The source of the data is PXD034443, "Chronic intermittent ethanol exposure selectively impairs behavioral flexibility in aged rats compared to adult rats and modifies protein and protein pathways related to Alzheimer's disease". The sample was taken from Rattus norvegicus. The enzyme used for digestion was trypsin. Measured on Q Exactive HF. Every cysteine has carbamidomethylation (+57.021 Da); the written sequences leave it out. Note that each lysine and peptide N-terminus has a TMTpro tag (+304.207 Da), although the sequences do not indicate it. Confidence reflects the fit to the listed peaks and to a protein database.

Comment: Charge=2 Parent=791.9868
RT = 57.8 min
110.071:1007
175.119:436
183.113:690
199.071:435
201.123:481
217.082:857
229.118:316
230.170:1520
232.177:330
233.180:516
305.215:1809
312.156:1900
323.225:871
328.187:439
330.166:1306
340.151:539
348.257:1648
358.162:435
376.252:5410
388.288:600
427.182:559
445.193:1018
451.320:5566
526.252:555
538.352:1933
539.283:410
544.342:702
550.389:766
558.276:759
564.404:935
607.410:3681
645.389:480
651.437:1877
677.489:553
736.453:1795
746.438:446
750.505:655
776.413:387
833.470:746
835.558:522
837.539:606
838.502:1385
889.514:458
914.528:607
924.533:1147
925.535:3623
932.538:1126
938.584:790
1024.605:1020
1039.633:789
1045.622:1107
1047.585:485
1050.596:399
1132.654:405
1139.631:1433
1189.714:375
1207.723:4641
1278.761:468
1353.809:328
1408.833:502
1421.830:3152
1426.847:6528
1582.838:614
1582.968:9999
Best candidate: APATTSVLSK
Conf.: secure
Other possibilities: none close
Mods: only the fixed ones
Chemical formula: C58[13C]14H125N13[15N]4O21
Calculated monoisotopic mass: 1581.9587 Da
Error: +0.2 ppm
Bond coverage: 8 of 9
Measured neutral mass: 1581.959 Da
Residues whose order the peaks leave open: P2-A3
Ion assignments:
110.071:1007 n/a
175.119:436 n/a
183.113:690 n/a
199.071:435 n/a
201.123:481 n/a
217.082:857 n/a
229.118:316 n/a
230.170:1520 n/a
232.177:330 n/a
233.180:516 n/a
305.215:1809 tag ion
312.156:1900 n/a
323.225:871 n/a
328.187:439 n/a
330.166:1306 n/a
340.151:539 n/a
348.257:1648 a1
358.162:435 n/a
376.252:5410 b1
388.288:600 n/a
427.182:559 n/a
445.193:1018 n/a
451.320:5566 y1
526.252:555 n/a
538.352:1933 y2
539.283:410 n/a
544.342:702 b3
550.389:766 n/a
558.276:759 n/a
564.404:935 n/a
607.410:3681 n/a
645.389:480 b4
651.437:1877 y3
677.489:553 n/a
736.453:1795 n/a
746.438:446 b5
750.505:655 y4
776.413:387 n/a
833.470:746 b6
835.558:522 n/a
837.539:606 y5
838.502:1385 n/a
889.514:458 n/a
914.528:607 b7-H2O
924.533:1147 n/a
925.535:3623 n/a
932.538:1126 b7
938.584:790 y6
1024.605:1020 n/a
1039.633:789 y7
1045.622:1107 b8
1047.585:485 n/a
1050.596:399 n/a
1132.654:405 b9
1139.631:1433 n/a
1189.714:375 y9-H2O
1207.723:4641 y9
1278.761:468 n/a
1353.809:328 n/a
1408.833:502 n/a
1421.830:3152 n/a
1426.847:6528 n/a
1582.838:614 n/a
1582.968:9999 prec